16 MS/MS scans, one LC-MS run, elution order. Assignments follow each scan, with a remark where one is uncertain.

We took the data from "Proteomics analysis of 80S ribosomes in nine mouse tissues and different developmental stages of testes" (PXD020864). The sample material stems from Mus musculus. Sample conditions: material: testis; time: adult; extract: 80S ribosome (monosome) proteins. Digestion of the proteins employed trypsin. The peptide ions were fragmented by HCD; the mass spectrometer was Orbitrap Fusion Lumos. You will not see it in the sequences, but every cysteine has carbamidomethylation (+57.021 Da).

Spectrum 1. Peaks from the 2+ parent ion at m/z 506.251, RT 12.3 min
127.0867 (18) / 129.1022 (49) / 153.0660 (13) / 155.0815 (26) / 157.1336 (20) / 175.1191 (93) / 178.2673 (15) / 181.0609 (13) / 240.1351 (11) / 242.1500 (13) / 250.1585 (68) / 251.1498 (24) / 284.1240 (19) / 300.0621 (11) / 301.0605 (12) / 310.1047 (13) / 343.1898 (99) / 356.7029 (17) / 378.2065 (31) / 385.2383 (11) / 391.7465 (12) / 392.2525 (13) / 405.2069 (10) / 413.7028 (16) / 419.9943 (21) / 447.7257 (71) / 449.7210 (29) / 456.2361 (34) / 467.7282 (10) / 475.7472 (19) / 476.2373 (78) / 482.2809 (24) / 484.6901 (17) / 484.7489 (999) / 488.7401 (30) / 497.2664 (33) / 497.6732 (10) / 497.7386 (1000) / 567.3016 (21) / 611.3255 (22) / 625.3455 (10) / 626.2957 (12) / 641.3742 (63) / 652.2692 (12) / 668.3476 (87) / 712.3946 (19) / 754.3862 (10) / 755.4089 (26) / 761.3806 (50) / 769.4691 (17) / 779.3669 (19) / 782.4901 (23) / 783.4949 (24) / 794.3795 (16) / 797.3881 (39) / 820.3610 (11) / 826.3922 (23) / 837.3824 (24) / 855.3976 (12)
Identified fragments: [(175.1191, "y1"), (250.1585, "y4^2"), (343.1898, "y6^2"), (456.2361, "y8^2"), (837.3824, "b8"), (482.2809, "y4-NH3"), (611.3255, "y5-NH3"), (668.3476, "y6-NH3"), (797.3881, "y7-NH3"), (447.7257, "y8-NH3^2"), (652.2692, "b6-NH3"), (820.3610, "b8-NH3"), (497.7386, "parent-NH3^2"), (284.1240, "int(PEG)")]
Peptide: [+43.0058]-GPEGERPAR - 85%
Molecular formula: C40H66N16O15 | Monoisotopic mass: 1010.4894 Da | Share of listed intensity explained: 45% | Order taken from the database: P2-E3, G4-E5, R6-A8

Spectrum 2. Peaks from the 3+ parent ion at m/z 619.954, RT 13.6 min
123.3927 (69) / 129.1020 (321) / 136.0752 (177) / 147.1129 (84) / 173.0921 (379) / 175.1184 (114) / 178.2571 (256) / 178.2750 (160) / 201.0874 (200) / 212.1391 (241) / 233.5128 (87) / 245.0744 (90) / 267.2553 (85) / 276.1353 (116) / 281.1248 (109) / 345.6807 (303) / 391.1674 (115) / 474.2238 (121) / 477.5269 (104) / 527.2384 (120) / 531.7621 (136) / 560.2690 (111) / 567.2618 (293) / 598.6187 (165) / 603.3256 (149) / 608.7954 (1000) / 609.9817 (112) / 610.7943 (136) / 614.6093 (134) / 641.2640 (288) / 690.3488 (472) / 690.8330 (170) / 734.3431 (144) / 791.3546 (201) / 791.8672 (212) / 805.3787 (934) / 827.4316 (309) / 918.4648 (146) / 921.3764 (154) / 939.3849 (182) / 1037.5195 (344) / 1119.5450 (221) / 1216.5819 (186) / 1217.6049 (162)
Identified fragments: [(175.1184, "y1"), (603.3256, "y5"), (690.3488, "y6"), (345.6807, "y6^2"), (805.3787, "y7"), (918.4648, "y8"), (531.7621, "y10^2"), (1119.5450, "y11"), (560.2690, "y11^2"), (1216.5819, "y12"), (608.7954, "y12^2"), (791.3546, "y15^2"), (276.1353, "b2"), (391.1674, "b3"), (641.2640, "b5"), (939.3849, "b9"), (212.1391, "b2-CH4SO"), (921.3764, "b9-H2O"), (136.0752, "immonium Y")]
Peptide: M[+15.9949]KDSYPGGSIDSGNKER picked at isotope +1 - 99%
Molecular formula: C75H121N23O30S | Monoisotopic mass: 1855.8370 Da | Share of listed intensity explained: 55% | Protein: Disintegrin and metalloproteinase domain-containing protein 2 (Adam2, Q60718) | Protein's organism: Mus musculus | Order taken from the database: M1-K2, S4-Y5, G8-S9, G13-E16

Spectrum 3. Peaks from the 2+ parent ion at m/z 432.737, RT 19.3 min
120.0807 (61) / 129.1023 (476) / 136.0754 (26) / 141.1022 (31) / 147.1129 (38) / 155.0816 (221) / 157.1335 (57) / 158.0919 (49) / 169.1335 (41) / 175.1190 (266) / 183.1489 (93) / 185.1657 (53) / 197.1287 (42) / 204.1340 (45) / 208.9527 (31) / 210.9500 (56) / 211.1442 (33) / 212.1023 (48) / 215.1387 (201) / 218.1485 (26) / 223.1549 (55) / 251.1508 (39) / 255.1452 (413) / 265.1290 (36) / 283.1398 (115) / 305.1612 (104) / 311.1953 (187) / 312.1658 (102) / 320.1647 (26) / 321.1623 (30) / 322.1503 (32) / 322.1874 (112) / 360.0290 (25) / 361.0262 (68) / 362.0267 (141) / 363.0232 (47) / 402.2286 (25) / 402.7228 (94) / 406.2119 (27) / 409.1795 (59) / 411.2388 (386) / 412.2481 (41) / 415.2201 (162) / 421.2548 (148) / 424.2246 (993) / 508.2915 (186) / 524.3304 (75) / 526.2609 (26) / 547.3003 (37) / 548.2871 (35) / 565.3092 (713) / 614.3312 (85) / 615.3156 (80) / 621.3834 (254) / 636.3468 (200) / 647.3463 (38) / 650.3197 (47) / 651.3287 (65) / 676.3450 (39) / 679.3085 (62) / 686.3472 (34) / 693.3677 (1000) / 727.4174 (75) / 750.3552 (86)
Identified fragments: [(175.1190, "y1"), (322.1874, "y2"), (421.2548, "y3"), (508.2915, "y4"), (565.3092, "y5"), (636.3468, "y6"), (693.3677, "y7"), (158.0919, "y1-NH3"), (305.1612, "y2-NH3"), (547.3003, "y5-H2O"), (548.2871, "y5-NH3"), (676.3450, "y7-NH3"), (212.1023, "b2-NH3"), (283.1398, "b3-NH3"), (526.2609, "b6-NH3"), (424.2246, "parent-NH3^2"), (120.0807, "immonium F")]
Peptide: [+43.0058]-KGAGSVFR - 90%
Molecular formula: C37H61N13O11 | Monoisotopic mass: 863.4614 Da | Share of listed intensity explained: 49% | Protein: Large ribosomal subunit protein uL2 (Rpl8, P62918) | Protein's organism: Mus musculus | Order taken from the database: none

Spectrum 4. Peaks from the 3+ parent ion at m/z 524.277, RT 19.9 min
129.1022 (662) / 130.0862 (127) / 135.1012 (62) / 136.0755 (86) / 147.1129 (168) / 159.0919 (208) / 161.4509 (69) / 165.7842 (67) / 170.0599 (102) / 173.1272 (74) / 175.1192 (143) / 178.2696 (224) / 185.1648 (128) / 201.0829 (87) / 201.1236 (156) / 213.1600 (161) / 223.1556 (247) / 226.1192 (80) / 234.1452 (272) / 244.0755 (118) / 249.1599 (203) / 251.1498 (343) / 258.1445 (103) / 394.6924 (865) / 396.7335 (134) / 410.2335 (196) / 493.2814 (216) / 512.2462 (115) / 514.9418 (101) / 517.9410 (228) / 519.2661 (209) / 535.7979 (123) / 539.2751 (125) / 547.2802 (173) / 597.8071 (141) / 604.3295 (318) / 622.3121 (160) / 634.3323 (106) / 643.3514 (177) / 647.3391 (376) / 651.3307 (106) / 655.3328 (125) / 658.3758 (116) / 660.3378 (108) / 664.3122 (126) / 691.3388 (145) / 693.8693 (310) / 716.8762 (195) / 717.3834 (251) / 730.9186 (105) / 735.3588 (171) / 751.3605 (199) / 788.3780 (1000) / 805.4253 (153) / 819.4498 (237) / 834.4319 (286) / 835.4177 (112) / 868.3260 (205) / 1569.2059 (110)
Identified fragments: [(147.1129, "y1"), (234.1452, "y2"), (604.3295, "y6"), (819.4498, "y8"), (410.2335, "y8^2"), (539.2751, "y10^2"), (660.3378, "y12^2"), (716.8762, "y13^2"), (251.1498, "b2"), (493.2814, "b4"), (622.3121, "b5"), (751.3605, "b6"), (129.1022, "y1-H2O"), (130.0862, "y1-NH3"), (651.3307, "y12-H2O^2"), (223.1556, "a2"), (517.9410, "parent-H2O^3"), (258.1445, "int(GIS)"), (717.3834, "y13^2 isotope")]
Peptide: HLEIEESKEAGISK picked at isotope +1 - 99%
Molecular formula: C67H112N18O25 | Monoisotopic mass: 1568.8046 Da | Share of listed intensity explained: 36% | Protein: Protein FAM170A (Fam170a, Q66LM6) | Protein's organism: Mus musculus | Order taken from the database: E3-I4, S7-K8, E9-I12

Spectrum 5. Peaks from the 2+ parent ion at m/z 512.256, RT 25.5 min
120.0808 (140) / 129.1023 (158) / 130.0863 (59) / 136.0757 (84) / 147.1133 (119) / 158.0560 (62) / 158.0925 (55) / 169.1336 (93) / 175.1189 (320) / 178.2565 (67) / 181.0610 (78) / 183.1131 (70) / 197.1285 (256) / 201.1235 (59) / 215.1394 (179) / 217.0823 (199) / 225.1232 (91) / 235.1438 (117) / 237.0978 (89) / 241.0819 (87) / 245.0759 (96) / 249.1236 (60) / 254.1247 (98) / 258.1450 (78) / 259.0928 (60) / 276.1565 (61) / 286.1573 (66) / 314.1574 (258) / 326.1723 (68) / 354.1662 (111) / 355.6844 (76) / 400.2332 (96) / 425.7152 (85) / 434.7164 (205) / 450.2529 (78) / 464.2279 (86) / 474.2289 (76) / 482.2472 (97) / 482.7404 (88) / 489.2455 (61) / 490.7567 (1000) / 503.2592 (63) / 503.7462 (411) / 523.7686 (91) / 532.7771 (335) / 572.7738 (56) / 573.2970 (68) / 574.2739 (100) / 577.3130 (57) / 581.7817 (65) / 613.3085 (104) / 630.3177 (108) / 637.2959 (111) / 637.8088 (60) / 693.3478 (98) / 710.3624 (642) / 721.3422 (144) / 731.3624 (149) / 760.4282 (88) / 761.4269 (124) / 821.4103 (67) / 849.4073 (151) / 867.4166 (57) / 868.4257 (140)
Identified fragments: [(175.1189, "y1"), (613.3085, "y4"), (710.3624, "y5"), (355.6844, "y5^2"), (158.0560, "b1"), (314.1574, "b2"), (574.2739, "b4"), (721.3422, "b5"), (849.4073, "b6"), (158.0925, "y1-NH3"), (693.3478, "a5"), (821.4103, "a6"), (503.2592, "parent-H2O^2"), (503.7462, "parent-NH3^2"), (120.0808, "immonium F"), (136.0757, "immonium Y")]
Peptide: [+43.0058]-NRPYFQR - 80%

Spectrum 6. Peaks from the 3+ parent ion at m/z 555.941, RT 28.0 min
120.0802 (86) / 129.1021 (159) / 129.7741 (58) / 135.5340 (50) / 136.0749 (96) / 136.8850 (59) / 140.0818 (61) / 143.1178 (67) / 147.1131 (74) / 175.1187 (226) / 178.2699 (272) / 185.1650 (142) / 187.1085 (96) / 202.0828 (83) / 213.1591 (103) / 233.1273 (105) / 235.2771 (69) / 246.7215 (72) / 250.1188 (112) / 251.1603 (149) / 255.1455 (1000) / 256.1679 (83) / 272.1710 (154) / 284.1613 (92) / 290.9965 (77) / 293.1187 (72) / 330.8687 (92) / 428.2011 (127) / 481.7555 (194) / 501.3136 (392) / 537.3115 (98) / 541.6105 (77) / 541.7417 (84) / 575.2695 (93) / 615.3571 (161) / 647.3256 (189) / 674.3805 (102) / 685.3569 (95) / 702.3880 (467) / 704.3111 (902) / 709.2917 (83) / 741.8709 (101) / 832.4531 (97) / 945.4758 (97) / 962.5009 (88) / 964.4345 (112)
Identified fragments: [(175.1187, "y1"), (501.3136, "y4"), (251.1603, "y4^2"), (615.3571, "y5"), (702.3880, "y6"), (962.5009, "y8"), (481.7555, "y8^2"), (428.2011, "b4"), (575.2695, "b5"), (704.3111, "b6"), (964.4345, "b8"), (685.3569, "y6-NH3"), (945.4758, "y8-NH3"), (202.0828, "int(SN)"), (120.0802, "immonium F"), (136.0749, "immonium Y")]
Peptide: [+43.0058]-GGNRFEPYSNPTKR - 80%

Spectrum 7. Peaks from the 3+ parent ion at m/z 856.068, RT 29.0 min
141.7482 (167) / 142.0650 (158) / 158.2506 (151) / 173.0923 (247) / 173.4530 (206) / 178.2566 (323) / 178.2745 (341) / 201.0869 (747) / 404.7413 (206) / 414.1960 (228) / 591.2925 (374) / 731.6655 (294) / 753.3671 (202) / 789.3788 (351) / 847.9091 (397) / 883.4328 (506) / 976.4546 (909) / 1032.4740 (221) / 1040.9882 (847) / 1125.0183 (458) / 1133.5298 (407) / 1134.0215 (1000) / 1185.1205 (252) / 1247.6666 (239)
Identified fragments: [(591.2925, "y5"), (847.9091, "y15^2"), (883.4328, "y16^2"), (976.4546, "y18^2"), (1040.9882, "y19^2"), (1133.5298, "y21^2"), (201.0869, "b2"), (1032.4740, "y19-NH3^2"), (1125.0183, "y21-NH3^2"), (173.0923, "a2"), (414.1960, "int(EVGQ)"), (1134.0215, "y21^2 isotope")]
Peptide: AEVGQEGEAGQFDGEKVKDGQCVK picked at isotope +1 - 90%
Molecular formula: C106H169N31O41S | Monoisotopic mass: 2564.1813 Da | Share of listed intensity explained: 69% | Protein: A-kinase anchor protein 12 (Akap12, Q9WTQ5) | Protein's organism: Mus musculus | Order taken from the database: A1-E2, G4-Q5, G7-E8, G10-D19, G20-K24

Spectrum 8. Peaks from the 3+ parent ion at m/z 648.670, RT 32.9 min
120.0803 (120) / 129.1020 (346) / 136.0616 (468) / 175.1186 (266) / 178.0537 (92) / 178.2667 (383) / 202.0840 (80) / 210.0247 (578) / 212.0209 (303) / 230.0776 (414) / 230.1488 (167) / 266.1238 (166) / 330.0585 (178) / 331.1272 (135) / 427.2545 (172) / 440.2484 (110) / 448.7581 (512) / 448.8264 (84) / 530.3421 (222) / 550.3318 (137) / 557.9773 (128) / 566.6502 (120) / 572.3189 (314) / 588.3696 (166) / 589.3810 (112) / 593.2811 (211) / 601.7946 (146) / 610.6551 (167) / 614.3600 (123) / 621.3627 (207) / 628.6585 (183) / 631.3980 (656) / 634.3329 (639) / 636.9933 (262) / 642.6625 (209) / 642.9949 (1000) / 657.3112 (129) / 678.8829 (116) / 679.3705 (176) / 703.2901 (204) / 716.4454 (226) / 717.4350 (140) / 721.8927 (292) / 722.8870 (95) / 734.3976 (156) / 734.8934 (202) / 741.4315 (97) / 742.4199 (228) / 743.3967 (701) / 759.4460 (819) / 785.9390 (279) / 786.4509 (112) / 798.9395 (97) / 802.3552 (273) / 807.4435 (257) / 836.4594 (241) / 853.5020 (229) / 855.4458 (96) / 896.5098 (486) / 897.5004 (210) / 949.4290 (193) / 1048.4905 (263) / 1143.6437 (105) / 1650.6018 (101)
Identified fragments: [(175.1186, "y1"), (530.3421, "y4"), (759.4460, "y6"), (896.5098, "y7"), (448.7581, "y7^2"), (621.3627, "y10^2"), (743.3967, "y12^2"), (807.4435, "y13^2"), (610.6551, "y15^3"), (230.0776, "b2"), (331.1272, "b3"), (703.2901, "b6"), (802.3552, "b7"), (949.4290, "b8"), (1048.4905, "b9"), (593.2811, "b10^2"), (657.3112, "b11^2"), (614.3600, "y5-NH3"), (741.4315, "y6-H2O"), (742.4199, "y6-NH3"), (440.2484, "y7-NH3^2"), (734.3976, "y12-H2O^2"), (202.0840, "a2"), (642.6625, "parent-H2O^3"), (642.9949, "parent-NH3^3"), (230.1488, "int(TK)"), (266.1238, "int(HQ)"), (120.0803, "immonium F"), (734.8934, "y12-H2O^2 isotope")]
Peptide: NDTKEDVFVHQTAIK[+43.0058]R - 90%
Molecular formula: C83H134N26O28 | Monoisotopic mass: 1942.9861 Da | Share of listed intensity explained: 50% | Protein: Y-box-binding protein 2 (Ybx2, Q9Z2C8) | Protein's organism: Mus musculus | Order taken from the database: E5-D6, A13-K15

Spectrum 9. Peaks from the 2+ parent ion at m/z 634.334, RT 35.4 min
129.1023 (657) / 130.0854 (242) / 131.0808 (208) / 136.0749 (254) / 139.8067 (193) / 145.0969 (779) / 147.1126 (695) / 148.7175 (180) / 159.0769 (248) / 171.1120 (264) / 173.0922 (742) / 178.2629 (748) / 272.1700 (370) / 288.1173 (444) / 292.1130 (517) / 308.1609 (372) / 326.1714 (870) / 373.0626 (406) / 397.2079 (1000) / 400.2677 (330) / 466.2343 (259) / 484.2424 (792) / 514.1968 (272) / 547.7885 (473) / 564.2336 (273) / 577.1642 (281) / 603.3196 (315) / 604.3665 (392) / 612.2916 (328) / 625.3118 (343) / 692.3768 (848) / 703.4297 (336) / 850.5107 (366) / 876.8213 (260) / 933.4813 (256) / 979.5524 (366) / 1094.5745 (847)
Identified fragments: [(147.1126, "y1"), (604.3665, "y5"), (703.4297, "y6"), (850.5107, "y7"), (979.5524, "y8"), (1094.5745, "y9"), (547.7885, "y9^2"), (173.0922, "b2"), (288.1173, "b3"), (564.2336, "b5"), (129.1023, "y1-H2O"), (130.0854, "y1-NH3"), (145.0969, "a2"), (625.3118, "parent-NH3^2")]
Peptide: TADEFVKESLK picked at isotope +1 - 99%
Molecular formula: C56H91N13O20 | Monoisotopic mass: 1265.6503 Da | Share of listed intensity explained: 42% | Protein: 17-beta-hydroxysteroid dehydrogenase type 3 (Hsd17b3, P70385) | Protein's organism: Mus musculus | Order taken from the database: T1-A2, K7-L10

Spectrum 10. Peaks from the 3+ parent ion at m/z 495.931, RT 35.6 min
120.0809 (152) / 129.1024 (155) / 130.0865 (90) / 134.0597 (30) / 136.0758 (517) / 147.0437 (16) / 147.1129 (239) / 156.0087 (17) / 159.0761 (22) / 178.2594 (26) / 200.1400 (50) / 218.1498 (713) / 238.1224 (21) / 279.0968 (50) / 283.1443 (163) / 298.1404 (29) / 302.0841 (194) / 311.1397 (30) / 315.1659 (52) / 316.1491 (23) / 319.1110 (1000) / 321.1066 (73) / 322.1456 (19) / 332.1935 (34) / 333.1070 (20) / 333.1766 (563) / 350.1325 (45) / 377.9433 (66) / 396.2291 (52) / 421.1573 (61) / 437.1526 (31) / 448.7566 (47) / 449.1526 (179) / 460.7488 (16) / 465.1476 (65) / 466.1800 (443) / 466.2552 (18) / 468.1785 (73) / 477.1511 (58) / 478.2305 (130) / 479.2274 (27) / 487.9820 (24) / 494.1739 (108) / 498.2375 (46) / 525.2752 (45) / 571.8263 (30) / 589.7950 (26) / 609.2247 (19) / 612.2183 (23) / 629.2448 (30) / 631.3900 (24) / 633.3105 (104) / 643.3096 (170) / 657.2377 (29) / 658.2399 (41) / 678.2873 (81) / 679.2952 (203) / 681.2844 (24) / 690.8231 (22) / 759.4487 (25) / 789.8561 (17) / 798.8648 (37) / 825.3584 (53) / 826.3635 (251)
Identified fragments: [(631.3900, "y5"), (759.4487, "y6"), (448.7566, "y7^2"), (571.8263, "y9^2"), (316.1491, "a3"), (120.0809, "immonium F")]
Peptide: EDVFVHQTAIK[+43.0058]R - 35%

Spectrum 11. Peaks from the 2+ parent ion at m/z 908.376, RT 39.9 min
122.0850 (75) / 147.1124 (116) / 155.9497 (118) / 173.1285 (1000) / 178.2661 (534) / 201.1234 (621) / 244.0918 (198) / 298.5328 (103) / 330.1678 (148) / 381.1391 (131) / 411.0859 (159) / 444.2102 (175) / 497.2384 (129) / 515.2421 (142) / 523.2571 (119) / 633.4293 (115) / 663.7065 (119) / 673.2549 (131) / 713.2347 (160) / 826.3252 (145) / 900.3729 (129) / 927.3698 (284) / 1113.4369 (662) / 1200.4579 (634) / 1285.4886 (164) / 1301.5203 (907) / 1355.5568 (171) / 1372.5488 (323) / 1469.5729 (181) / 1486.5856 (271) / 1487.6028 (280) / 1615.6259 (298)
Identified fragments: [(713.2347, "y7"), (826.3252, "y8"), (927.3698, "y9"), (1113.4369, "y11"), (1200.4579, "y12"), (1301.5203, "y13"), (1372.5488, "y14"), (1486.5856, "y15"), (1615.6259, "y16"), (201.1234, "b2"), (330.1678, "b3"), (444.2102, "b4"), (515.2421, "b5"), (244.0918, "y3-H2O"), (1469.5729, "y15-NH3"), (497.2384, "b5-H2O"), (173.1285, "a2")]
Peptide: TVENATSGETLEENGAGD with a sodium ion in place of a proton (+21.982 Da); the site is not settled - 90%
Protein: Proliferation-associated protein 2G4 (Pa2g4, P50580) | Protein's organism: Mus musculus

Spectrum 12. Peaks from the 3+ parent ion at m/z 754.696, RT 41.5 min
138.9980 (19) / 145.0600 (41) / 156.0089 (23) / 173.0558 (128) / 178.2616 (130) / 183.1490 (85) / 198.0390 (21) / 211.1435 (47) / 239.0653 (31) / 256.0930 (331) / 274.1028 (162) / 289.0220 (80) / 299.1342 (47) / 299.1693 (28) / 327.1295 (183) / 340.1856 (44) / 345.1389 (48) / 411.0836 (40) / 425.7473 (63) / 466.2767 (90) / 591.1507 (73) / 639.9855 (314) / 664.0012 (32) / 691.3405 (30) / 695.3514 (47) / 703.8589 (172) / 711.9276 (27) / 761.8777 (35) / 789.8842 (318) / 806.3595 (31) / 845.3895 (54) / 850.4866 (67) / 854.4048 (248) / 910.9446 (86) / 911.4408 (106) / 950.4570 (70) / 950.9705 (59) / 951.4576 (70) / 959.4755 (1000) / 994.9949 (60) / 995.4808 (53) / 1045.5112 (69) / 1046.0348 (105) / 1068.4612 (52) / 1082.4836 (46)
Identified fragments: [(466.2767, "y4"), (850.4866, "y7"), (425.7473, "y7^2"), (703.8589, "y12^2"), (789.8842, "y14^2"), (854.4048, "y15^2"), (910.9446, "y16^2"), (959.4755, "y17^2"), (639.9855, "y17^3"), (994.9949, "y18^2"), (1045.5112, "y19^2"), (173.0558, "b1"), (274.1028, "b2"), (345.1389, "b3"), (695.3514, "y12-NH3^2"), (256.0930, "b2-H2O"), (327.1295, "b3-H2O"), (145.0600, "a1"), (183.1490, "int(PL-CO)"), (211.1435, "int(PL)"), (340.1856, "int(PLE)"), (911.4408, "y16^2 isotope")]
Peptide: [+43.0058]-ETAPLEGDQQQGDERVPPPR - 40%

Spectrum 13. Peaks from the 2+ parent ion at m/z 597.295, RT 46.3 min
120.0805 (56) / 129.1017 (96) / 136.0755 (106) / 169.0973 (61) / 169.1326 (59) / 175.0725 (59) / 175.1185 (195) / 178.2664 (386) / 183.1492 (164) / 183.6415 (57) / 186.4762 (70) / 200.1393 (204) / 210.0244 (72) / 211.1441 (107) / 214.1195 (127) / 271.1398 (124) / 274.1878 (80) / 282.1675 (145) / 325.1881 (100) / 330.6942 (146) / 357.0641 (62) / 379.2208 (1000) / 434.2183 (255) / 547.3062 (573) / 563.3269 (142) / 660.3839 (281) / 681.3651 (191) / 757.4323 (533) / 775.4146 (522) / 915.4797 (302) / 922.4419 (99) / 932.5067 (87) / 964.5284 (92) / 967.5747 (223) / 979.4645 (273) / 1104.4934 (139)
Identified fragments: [(175.1185, "y1"), (274.1878, "y2"), (434.2183, "y3"), (547.3062, "y4"), (660.3839, "y5"), (330.6942, "y5^2"), (775.4146, "y6"), (922.4419, "y7"), (979.4645, "y8"), (214.1195, "b2"), (271.1398, "b3")]
Peptide: VNGM[+15.9949]DILCVR picked at isotope +1 - 99%
Molecular formula: C48H85N15O16S2 | Monoisotopic mass: 1191.5740 Da | Share of listed intensity explained: 37% | Protein: Pyruvate dehydrogenase E1 component subunit alpha, testis-specific form, mitochondrial (Pdha2, P35487) | Protein's organism: Mus musculus | Order taken from the database: V1-N2

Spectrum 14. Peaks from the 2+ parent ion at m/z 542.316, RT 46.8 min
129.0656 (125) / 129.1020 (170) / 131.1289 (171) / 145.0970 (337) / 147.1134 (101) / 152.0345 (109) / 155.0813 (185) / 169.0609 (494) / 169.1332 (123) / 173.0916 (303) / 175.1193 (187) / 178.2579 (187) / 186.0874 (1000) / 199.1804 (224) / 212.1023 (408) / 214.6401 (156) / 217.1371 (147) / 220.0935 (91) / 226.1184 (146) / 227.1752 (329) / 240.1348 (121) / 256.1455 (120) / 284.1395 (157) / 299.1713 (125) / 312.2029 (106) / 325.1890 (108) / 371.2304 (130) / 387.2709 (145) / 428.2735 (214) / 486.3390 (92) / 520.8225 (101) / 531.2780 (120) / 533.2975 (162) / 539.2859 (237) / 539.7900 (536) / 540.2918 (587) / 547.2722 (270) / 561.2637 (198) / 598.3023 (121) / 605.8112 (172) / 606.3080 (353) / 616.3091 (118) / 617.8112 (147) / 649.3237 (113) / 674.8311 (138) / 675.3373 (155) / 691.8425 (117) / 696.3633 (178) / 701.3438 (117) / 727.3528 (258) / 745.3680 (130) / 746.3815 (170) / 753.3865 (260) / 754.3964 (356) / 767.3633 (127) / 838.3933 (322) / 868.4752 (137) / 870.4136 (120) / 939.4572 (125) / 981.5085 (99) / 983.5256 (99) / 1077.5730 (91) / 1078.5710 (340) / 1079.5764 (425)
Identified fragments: -
Peptide: unknown

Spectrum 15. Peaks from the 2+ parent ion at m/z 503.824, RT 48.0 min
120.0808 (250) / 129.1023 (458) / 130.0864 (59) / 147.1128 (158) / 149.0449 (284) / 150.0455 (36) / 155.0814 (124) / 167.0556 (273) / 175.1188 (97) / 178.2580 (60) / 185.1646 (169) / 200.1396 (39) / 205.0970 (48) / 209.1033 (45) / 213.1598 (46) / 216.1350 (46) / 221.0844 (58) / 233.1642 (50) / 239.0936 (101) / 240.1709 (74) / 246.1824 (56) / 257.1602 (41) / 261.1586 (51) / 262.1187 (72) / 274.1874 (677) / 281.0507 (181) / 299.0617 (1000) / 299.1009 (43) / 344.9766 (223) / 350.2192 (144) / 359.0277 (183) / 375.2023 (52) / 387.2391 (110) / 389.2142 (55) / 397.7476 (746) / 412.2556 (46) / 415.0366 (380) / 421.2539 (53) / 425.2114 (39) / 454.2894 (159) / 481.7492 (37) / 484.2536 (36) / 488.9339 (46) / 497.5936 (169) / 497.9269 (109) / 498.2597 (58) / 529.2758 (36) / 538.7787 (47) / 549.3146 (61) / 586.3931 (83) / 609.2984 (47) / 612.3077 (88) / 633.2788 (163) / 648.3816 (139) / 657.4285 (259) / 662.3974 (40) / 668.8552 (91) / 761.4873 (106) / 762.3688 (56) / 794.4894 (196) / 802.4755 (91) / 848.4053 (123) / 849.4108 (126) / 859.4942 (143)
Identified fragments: [(147.1128, "y1"), (246.1824, "y2"), (586.3931, "y5"), (657.4285, "y6"), (794.4894, "y7"), (397.7476, "y7^2"), (454.2894, "y8^2"), (213.1598, "b2"), (350.2192, "b3"), (421.2539, "b4"), (648.3816, "b6"), (129.1023, "y1-H2O"), (130.0864, "y1-NH3"), (185.1646, "a2"), (412.2556, "int(AVQL)")]
Peptide: VLHAVQLVK - 99%
Molecular formula: C47H83N13O11 | Monoisotopic mass: 1005.6335 Da | Share of listed intensity explained: 30% | Protein: Tripeptidyl-peptidase 2 (Tpp2, Q64514) | Protein's organism: Mus musculus | Order taken from the database: V5-Q6

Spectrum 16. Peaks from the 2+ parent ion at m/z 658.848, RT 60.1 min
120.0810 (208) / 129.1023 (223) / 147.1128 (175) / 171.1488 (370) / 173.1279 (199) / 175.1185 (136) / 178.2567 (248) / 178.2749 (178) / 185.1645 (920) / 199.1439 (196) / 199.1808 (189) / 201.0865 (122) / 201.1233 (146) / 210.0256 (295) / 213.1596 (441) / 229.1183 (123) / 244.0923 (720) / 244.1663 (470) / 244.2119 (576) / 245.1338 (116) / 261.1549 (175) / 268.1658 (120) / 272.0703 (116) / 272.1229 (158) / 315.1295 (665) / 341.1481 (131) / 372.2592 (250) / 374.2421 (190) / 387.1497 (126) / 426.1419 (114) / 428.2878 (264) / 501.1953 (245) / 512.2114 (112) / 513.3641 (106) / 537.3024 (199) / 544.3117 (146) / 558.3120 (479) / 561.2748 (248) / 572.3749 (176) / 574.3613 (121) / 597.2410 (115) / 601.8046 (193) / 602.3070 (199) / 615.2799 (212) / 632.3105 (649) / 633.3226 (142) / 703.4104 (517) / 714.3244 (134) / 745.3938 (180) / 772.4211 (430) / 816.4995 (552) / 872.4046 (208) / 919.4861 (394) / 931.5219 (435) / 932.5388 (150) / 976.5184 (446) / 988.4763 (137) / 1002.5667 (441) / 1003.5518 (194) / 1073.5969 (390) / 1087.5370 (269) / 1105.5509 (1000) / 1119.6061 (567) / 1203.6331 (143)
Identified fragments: [(147.1128, "y1"), (244.1663, "y2"), (372.2592, "y3"), (572.3749, "y5"), (703.4104, "y6"), (816.4995, "y7"), (931.5219, "y8"), (1002.5667, "y9"), (1073.5969, "y10"), (537.3024, "y10^2"), (244.0923, "b2"), (315.1295, "b3"), (501.1953, "b5"), (129.1023, "y1-H2O"), (272.1229, "int(EAA)"), (387.1497, "int(EAAD)")]
Peptide: [+43.0058]-AEAADLMSLKPK - 75%